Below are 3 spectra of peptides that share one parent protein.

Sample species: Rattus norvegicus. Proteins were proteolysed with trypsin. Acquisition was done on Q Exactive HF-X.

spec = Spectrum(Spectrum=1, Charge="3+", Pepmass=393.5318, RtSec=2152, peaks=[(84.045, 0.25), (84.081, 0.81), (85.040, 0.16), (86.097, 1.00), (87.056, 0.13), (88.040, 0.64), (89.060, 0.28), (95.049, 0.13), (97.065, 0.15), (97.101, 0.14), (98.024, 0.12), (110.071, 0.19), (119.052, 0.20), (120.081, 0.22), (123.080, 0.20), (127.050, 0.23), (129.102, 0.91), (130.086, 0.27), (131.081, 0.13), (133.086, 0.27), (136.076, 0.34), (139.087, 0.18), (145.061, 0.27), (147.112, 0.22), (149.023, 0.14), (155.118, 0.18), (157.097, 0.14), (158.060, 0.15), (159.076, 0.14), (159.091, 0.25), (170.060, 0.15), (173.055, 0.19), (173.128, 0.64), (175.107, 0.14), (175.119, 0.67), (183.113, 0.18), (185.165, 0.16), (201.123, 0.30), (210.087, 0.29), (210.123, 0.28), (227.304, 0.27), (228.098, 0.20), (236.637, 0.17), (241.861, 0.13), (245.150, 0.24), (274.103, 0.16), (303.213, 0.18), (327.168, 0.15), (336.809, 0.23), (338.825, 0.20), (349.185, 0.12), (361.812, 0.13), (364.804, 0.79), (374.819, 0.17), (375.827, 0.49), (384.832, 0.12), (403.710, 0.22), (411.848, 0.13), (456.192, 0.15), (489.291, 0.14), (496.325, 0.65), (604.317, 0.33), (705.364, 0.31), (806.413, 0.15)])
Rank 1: DGTVTTDWKR (confidence 99%)
Peak labels: y1 = 175.119, y2 = 303.213, y3 = 489.291, y3²⁺ = 245.150, y4 = 604.317, y5 = 705.364, y6 = 806.413, y6²⁺ = 403.710, b2 = 173.055, b3 = 274.103, y3-NH3²⁺ = 236.637, a1 = 88.040, a2 = 145.061, imm. K-NH3 = 84.081, imm. W = 159.091

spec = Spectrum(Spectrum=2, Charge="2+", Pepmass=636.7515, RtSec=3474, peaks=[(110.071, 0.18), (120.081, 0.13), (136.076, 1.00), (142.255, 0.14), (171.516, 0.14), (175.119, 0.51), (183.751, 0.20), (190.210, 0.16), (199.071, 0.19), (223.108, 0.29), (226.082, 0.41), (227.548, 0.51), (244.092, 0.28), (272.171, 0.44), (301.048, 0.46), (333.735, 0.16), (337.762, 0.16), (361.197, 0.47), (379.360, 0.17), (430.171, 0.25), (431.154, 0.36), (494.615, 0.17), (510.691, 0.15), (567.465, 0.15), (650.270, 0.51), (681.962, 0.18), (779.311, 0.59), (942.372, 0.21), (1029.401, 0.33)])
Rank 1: ENSYEC[+57.0215]EWR (confidence 99%)
Peak labels: y1 = 175.119, y2 = 361.197, y4 = 650.270, y5 = 779.311, y6 = 942.372, y7 = 1029.401, b2 = 244.092, b2-H2O = 226.082, imm. Y = 136.076

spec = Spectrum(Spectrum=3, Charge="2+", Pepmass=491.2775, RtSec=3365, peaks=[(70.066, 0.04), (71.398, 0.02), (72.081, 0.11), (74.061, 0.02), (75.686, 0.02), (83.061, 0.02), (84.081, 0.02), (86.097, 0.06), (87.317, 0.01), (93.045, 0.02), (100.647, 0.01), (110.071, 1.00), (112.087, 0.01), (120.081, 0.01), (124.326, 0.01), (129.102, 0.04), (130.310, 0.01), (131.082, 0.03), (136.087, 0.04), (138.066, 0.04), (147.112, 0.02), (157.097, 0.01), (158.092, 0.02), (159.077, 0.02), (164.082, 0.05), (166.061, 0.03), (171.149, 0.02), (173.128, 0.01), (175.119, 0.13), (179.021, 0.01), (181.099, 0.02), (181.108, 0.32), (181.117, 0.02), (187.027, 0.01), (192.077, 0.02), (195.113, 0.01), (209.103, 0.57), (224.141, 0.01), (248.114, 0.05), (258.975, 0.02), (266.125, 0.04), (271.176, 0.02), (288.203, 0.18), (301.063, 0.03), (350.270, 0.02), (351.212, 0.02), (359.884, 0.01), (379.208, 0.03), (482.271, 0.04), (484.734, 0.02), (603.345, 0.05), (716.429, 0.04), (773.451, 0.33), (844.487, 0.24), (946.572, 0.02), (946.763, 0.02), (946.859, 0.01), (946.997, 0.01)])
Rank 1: HAGLSVELR (confidence 99%)
Peak labels: y1 = 175.119, y2 = 288.203, y5 = 603.345, y6 = 716.429, y7 = 773.451, y8 = 844.487, b2 = 209.103, b3 = 266.125, b4 = 379.208, y1-NH3 = 158.092, y2-NH3 = 271.176, b3-H2O = 248.114, a2 = 181.108, a4 = 351.212, p-H2O²⁺ = 482.271, imm. V = 72.081, imm. L/I = 86.097, imm. H = 110.071, imm. R-NH3 = 112.087

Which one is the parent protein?
von Willebrand factor (Vwf, F1M957).